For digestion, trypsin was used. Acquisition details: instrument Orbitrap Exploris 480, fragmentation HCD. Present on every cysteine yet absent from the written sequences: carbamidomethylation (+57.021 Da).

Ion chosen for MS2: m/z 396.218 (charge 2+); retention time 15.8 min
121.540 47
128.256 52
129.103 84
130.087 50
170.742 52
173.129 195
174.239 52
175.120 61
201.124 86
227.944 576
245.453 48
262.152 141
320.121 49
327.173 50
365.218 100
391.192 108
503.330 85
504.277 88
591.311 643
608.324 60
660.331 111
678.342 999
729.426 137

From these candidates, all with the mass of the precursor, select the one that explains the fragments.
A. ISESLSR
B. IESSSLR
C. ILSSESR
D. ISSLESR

D (ISSLESR).

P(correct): 99%
Peak identities: 175.120 = y1, 262.152 = y2, 391.192 = y3, 504.277 = y4, 591.311 = y5, 678.342 = y6, 201.124 = b2, 660.331 = y6-H2O, 173.129 = a2